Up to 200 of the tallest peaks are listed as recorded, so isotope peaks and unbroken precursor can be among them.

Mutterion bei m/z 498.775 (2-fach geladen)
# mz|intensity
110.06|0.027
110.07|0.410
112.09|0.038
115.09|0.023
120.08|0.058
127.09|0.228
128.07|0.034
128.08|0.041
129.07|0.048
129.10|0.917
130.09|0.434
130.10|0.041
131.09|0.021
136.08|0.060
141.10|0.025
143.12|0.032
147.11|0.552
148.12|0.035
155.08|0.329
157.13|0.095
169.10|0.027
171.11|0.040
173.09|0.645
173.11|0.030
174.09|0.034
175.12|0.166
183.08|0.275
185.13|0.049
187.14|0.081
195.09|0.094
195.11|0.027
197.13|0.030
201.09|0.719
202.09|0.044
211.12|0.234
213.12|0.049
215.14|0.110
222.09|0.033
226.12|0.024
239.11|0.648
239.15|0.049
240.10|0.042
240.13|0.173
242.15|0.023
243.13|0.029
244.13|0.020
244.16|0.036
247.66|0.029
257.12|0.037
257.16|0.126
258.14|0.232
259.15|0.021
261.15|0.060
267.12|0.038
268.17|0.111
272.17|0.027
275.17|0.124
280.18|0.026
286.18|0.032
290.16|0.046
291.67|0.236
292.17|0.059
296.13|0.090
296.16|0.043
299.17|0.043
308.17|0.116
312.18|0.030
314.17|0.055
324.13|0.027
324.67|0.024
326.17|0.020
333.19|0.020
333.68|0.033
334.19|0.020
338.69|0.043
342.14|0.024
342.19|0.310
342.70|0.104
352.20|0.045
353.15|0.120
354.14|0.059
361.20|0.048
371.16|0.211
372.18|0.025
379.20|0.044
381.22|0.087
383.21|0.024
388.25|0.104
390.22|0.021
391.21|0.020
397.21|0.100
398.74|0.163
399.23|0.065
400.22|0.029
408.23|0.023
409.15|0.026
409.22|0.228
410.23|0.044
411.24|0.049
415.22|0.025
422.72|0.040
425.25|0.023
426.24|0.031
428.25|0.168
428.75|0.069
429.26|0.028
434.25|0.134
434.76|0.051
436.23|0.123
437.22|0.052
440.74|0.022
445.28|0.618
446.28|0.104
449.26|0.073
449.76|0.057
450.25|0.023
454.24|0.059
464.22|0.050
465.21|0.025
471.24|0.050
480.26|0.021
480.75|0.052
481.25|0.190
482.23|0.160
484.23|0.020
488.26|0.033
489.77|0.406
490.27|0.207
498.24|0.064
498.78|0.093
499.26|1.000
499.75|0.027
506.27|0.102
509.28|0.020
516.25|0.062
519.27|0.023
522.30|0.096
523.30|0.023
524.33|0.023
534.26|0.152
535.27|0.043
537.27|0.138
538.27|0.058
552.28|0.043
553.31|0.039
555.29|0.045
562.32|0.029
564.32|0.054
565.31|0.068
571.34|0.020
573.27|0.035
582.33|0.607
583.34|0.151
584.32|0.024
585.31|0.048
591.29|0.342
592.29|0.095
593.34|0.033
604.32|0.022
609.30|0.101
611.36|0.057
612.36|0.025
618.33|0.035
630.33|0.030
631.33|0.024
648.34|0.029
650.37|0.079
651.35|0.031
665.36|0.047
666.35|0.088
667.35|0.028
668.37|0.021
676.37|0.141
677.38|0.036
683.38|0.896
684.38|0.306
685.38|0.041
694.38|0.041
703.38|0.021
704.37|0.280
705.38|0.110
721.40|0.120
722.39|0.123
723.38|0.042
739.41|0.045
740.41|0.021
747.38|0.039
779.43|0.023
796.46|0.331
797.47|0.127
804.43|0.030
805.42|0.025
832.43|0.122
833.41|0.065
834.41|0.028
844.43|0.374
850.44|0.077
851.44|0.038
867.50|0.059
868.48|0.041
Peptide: Q[Deamidated]AITHGLQK, probability 99%
PTMs: deamidation on Q1; Elemental formula: C43H73N13O14; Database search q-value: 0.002; Residues whose order the peaks leave open: none
Explained peaks: 110.07: imm H; 129.10: y1-H2O; 130.09: y1-NH3; 130.10: y1-H2O isotope; 131.09: y1-NH3 isotope; 143.12: internal-GL-CO; 147.11: y1; 148.12: y1 isotope; 157.13: internal-AI-CO; 171.11: internal-GL; 173.09: a2; 174.09: a2 isotope; 183.08: b2-H2O; 185.13: internal-AI; 187.14: internal-IT-CO; 195.09: internal-HG; 197.13: internal-IT-H2O; 201.09: b2; 202.09: b2 isotope; 211.12: internal-TH-CO; 215.14: internal-IT; 239.11: internal-TH; 242.15: internal-LQ; 257.16: y2-H2O; 258.14: y2-NH3; 259.15: y2-NH3 isotope; 275.17: y2; 286.18: a3; 291.67: y5 2+; 292.17: y5 2+ isotope; 296.13: internal-THG; 299.17: internal-GLQ; 308.17: internal-HGL; 314.17: b3; 333.19: y6-H2O 2+; 333.68: y6-NH3 2+; 334.19: internal-ITH-H2O; 342.19: y6 2+; 342.70: y6 2+ isotope; 352.20: internal-ITH; 388.25: y3; 390.22: y7-NH3 2+; 397.21: b4-H2O; 398.74: y7 2+; 399.23: y7 2+ isotope; 409.22: internal-ITHG; 415.22: b4; 425.25: y8-H2O 2+; 428.25: y4-NH3; 429.26: y4-NH3 isotope; 434.25: y8 2+; 434.76: y8 2+ isotope; 436.23: internal-HGLQ; 445.28: y4; 446.28: y4 isotope; 489.77: parent-H2O 2+; 490.27: parent-H2O 2+ isotope; 534.26: b5-H2O; 535.27: b5-H2O isotope; 552.28: b5; 565.31: y5-NH3; 582.33: y5; 583.34: y5 isotope; 591.29: b6-H2O; 592.29: b6-H2O isotope; 609.30: b6; 666.35: y6-NH3; 667.35: y6-NH3 isotope; 683.38: y6; 684.38: y6 isotope; 694.38: a7; 704.37: b7-H2O; 705.38: b7-H2O isotope; 722.39: b7; 723.38: b7 isotope; 796.46: y7; 797.47: y7 isotope; 832.43: b8-H2O; 833.41: b8-NH3; 850.44: b8; 851.44: b8 isotope; 867.50: y8

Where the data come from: Cleavage enzyme: trypsin. Measured on Orbitrap Exploris 480 (HCD).